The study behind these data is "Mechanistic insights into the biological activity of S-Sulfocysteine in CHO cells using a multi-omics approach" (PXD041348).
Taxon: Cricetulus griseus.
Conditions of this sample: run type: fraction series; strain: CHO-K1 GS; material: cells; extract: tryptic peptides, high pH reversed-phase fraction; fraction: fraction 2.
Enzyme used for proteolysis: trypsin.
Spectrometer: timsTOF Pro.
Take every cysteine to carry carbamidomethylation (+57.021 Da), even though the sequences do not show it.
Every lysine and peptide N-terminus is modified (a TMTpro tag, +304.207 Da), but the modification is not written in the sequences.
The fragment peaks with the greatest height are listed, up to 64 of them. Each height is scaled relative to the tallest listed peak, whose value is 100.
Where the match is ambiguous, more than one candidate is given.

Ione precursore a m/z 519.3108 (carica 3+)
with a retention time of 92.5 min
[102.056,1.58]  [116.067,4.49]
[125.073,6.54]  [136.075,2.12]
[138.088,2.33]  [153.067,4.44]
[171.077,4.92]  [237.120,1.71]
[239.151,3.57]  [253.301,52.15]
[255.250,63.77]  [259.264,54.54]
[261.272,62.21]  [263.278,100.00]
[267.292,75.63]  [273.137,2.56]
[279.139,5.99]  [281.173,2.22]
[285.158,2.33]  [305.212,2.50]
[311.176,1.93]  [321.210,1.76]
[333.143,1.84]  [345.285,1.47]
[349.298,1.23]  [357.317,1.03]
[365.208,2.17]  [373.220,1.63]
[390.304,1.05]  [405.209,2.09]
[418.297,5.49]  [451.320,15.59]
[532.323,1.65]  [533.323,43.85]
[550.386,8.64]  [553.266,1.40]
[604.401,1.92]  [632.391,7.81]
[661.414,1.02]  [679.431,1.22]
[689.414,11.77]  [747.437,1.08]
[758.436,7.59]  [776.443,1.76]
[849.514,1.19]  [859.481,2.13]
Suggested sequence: LDVGSTEVK (very high, 99%)
Chemical formula: C56[13C]14H120N12[15N]4O22 | Cleavages seen: 8 of 8 | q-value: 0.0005 | Observed mass: 1554.911 Da | Order not shown by the fragments: none
Labelled peaks:
- imm(E), 102.06
- whole tag, 305.21
- a1, 390.30
- b1, 418.30
- y1, 451.32
- b2, 533.32
- y2, 550.39
- a3, 604.40
- b3, 632.39
- y3-H2O, 661.41
- y3, 679.43
- b4, 689.41
- b5-H2O, 758.44
- b5, 776.44
- b6-H2O, 859.48